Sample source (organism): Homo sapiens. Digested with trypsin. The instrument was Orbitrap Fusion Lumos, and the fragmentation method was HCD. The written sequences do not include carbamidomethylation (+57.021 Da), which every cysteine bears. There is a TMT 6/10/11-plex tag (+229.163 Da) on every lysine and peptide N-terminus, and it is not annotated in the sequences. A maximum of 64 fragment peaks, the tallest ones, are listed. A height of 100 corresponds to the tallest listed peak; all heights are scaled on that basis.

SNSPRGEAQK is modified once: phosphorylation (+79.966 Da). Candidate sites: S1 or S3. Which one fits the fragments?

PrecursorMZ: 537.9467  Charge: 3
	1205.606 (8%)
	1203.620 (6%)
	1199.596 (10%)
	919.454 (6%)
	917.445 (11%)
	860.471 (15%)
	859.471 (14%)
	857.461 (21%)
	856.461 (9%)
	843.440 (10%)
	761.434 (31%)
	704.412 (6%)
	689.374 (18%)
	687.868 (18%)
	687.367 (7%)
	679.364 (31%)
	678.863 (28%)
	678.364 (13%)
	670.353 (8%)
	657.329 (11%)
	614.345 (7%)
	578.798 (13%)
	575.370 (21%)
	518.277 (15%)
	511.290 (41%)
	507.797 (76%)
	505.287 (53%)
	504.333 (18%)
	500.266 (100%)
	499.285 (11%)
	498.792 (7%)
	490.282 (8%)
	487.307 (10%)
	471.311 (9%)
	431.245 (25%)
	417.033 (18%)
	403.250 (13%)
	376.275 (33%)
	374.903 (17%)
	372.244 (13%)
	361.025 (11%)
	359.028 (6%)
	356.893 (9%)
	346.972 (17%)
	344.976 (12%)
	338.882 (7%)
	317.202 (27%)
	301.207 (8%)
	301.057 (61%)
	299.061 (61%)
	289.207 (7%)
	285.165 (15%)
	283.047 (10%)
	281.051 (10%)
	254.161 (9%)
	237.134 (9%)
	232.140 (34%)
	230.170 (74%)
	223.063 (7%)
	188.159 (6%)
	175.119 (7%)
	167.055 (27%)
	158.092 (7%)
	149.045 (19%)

The modification resides on S3; written in full, SNS[Phospho]PRGEAQK. The assignment to S3 agrees with b1 at 317.202 and b2 at 431.245, while the assignment to S1 does not.

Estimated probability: 99%
Assigned peaks: 230.170 [cleaved tag], 289.207 [a1], 317.202 [b1], 376.275 [y1], 403.250 [a2], 431.245 [b2], 487.307 [y2-NH3], 498.792 [y7-H2O++], 499.285 [y7-NH3++], 500.266 [b3-H3PO4], 504.333 [y2], 505.287 [parent-H3PO4+++], 507.797 [y7++], 575.370 [y3], 704.412 [y4], 761.434 [y5]